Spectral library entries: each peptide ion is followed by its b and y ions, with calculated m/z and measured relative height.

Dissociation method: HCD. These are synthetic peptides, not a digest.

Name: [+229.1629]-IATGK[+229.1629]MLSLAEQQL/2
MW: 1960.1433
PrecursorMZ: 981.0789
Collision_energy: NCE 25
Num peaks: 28
260.160 6 y2
343.254 10 b1
388.219 4 y3
414.291 6 b2
515.339 4 b3
517.262 2 y4
572.361 2 b4
587.375 5 b7++
588.299 3 y5
630.891 7 b8++
687.433 16 b9++
701.383 3 y6
722.952 20 b10++
787.473 38 b11++
788.415 6 y7
851.502 70 b12++
915.532 100 b13++
929.618 4 b5
1060.659 4 b6
1173.743 9 b7
1260.775 5 b8
1373.859 5 b9
1444.896 6 b10
1446.819 2 y11
1547.866 2 y12
1573.939 8 b11
1618.904 4 y13
1701.997 2 b12

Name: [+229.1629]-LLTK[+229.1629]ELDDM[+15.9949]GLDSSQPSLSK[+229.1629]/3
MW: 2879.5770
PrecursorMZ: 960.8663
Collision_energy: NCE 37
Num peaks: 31
343.254 18 b1
376.276 23 y1
380.742 6 y5++
456.338 10 b2
457.826 5 b4++
463.308 38 y2
522.347 15 b5++
557.386 5 b3
576.392 15 y3
578.889 7 b6++
636.402 40 b7++
663.424 16 y4
693.916 52 b8++
760.477 100 y5
767.434 3 b9++
795.944 5 b10++
852.486 3 b11++
888.535 6 y6
910.000 8 b12++
914.644 2 b4
953.516 3 b13++
975.567 7 y7
997.032 3 b14++
1043.687 3 b5
1061.061 2 b15++
1062.599 13 y8
1156.771 2 b6
1177.626 6 y9
1271.797 3 b7
1347.732 2 y11
1386.824 3 b8

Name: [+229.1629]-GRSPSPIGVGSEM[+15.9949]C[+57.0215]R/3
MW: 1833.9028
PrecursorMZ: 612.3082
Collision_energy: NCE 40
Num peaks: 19
175.119 100 y1
222.150 36 b2++
265.666 23 b3++
287.192 7 b1
335.150 25 y2
357.708 30 b5++
406.235 19 b6++
443.293 10 b2
462.777 23 b7++
491.288 63 b8++
540.822 29 b9++
569.333 38 b10++
612.849 37 b11++
677.370 67 b12++
714.410 12 b5
750.888 4 b13++
755.281 15 y6
911.371 10 y8
981.568 18 b8

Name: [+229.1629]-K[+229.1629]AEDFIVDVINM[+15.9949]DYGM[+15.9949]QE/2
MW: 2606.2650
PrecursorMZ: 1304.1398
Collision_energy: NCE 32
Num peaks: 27
276.119 24 y2
423.154 26 y3
480.176 12 y4
587.428 33 b1
643.239 26 y5
658.465 11 b2
738.429 82 b9++
758.266 14 y6
787.508 21 b3
794.971 50 b10++
851.993 33 b11++
902.535 97 b4
905.302 11 y7
925.510 16 b12++
983.024 59 b13++
1019.344 13 y8
1049.603 41 b5
1064.555 14 b14++
1093.066 18 b15++
1162.687 62 b6
1166.584 11 b16++
1230.613 5 b17++
1261.756 57 b7
1376.783 100 b8
1475.851 51 b9
1588.935 41 b10
1702.978 11 b11

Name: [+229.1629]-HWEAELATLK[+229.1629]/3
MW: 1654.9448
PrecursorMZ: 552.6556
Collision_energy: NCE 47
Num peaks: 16
184.118 2 b1++
277.158 20 b2++
341.679 38 b3++
367.229 100 b1
376.276 65 y1
377.198 25 b4++
441.719 5 b5++
489.360 29 y2
553.308 28 b2
590.407 22 y3
661.445 13 y4
682.351 40 b3
753.388 22 b4
774.529 2 y5
882.431 16 b5
995.515 1 b6

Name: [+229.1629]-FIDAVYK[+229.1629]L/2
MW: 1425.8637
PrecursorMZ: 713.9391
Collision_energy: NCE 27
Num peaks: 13
377.239 37 b1
489.360 15 y2
490.323 26 b2
605.350 100 b3
648.392 56 b7++
652.423 29 y3
676.387 18 b4
751.492 16 y4
775.455 23 b5
822.529 73 y5
937.556 21 y6
938.518 17 b6
1050.640 18 y7

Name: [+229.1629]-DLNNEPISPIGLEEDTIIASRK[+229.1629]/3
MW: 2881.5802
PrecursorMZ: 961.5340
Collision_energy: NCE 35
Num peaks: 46
310.208 2 y3++
345.197 28 b1
345.727 3 y4++
376.276 16 y1
402.269 3 y5++
458.281 16 b2
458.811 3 y6++
509.335 40 y7++
532.377 2 y2
566.848 9 y8++
572.324 21 b3
619.409 5 y3
631.369 10 y9++
686.367 33 b4
690.446 11 y4
695.891 5 y10++
752.433 5 y11++
780.943 17 y12++
803.530 14 y5
815.410 100 b5
886.012 37 y14++
912.462 11 b6
916.614 6 y6
929.528 29 y15++
986.070 3 y16++
1017.662 18 y7
1025.547 26 b7
1034.596 30 y17++
1099.118 3 y18++
1112.578 27 b8
1132.689 11 y8
1156.139 2 y19++
1213.160 3 y20++
1254.163 2 b21++
1261.731 12 y9
1269.703 2 y21++
1322.715 6 b10
1379.737 3 b11
1390.774 13 y10
1492.821 2 b12
1503.858 5 y11
1560.879 17 y12
1673.964 3 y13
1771.016 12 y14
1858.048 4 y15
1865.933 1 b15

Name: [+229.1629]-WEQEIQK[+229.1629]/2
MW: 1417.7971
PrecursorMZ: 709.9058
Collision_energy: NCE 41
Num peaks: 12
376.276 78 y1
416.250 70 b1
504.334 70 y2
545.292 85 b2
617.418 41 y3
673.351 58 b3
746.461 20 y4
802.393 100 b4
874.520 14 y5
915.477 23 b5
1003.562 16 y6
1043.536 9 b6

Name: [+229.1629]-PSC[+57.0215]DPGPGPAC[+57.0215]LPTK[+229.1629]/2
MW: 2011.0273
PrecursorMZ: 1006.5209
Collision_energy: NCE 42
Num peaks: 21
327.223 2 b1
376.276 32 y1
414.255 14 b2
477.323 8 y2
574.286 14 b3
574.376 68 y3
687.460 11 y4
689.313 100 b4
786.365 4 b5
843.387 19 b6
847.491 6 y5
918.528 1 y6
940.440 2 b7
997.461 10 b8
1015.581 5 y7
1072.602 3 y8
1165.551 3 b10
1169.655 5 y9
1226.677 2 y10
1323.729 4 y11
1325.582 1 b11

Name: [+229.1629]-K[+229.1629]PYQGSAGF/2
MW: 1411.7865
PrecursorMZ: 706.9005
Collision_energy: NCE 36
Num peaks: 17
166.086 15 y1
223.108 18 y2
294.145 3 y3
381.177 2 y4
488.305 41 b4++
516.816 55 b5++
560.332 100 b6++
566.257 5 y6
587.428 77 b1
595.850 36 b7++
624.361 28 b8++
826.373 26 y8
847.544 10 b3
975.603 10 b4
1032.624 6 b5
1119.656 5 b6
1190.693 2 b7

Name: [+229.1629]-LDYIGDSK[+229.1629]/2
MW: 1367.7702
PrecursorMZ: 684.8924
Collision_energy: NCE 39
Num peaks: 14
343.254 28 b1
376.276 15 y1
458.281 100 b2
463.308 95 y2
578.335 10 y3
621.345 40 b3
635.356 44 y4
734.429 21 b4
748.440 17 y5
791.450 9 b5
906.477 47 b6
911.504 35 y6
993.509 2 b7
1026.531 19 y7

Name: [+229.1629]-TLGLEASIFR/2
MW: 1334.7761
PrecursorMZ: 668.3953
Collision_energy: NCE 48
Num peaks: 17
175.119 100 y1
322.187 20 y2
331.218 59 b1
418.237 7 y7++
435.271 9 y3
444.302 26 b2
501.323 74 b3
522.303 11 y4
593.341 36 y5
614.407 58 b4
722.383 7 y6
743.450 69 b5
814.487 31 b6
835.467 3 y7
892.489 11 y8
901.519 15 b7
1005.573 8 y9

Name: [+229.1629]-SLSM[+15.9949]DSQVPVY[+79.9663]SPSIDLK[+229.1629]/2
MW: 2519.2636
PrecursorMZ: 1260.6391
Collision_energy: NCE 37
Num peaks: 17
317.202 29 b1
376.276 64 y1
430.286 21 b2
489.360 100 y2
517.318 23 b3
604.387 39 y3
664.354 5 b4
714.373 3 y10++
779.381 14 b5
804.503 3 y5
866.413 5 b6
901.556 36 y6
988.588 22 y7
994.471 23 b7
1093.540 16 b8
1231.617 6 y8
1427.739 21 y10

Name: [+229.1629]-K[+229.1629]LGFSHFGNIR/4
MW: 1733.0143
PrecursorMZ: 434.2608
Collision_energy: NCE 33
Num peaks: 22
175.119 15 y1
288.203 4 y2
294.218 5 b1++
303.672 3 y5++
350.760 3 b2++
372.201 8 y6++
376.903 6 b6+++
379.270 23 b3++
402.246 6 y3
415.717 2 y7++
425.925 1 b7+++
444.932 2 b8+++
452.805 43 b4++
459.267 73 y4
482.947 3 b9+++
496.321 100 b5++
520.641 1 b10+++
564.850 16 b6++
606.336 60 y5
743.395 3 y6
830.427 2 y7
991.634 2 b5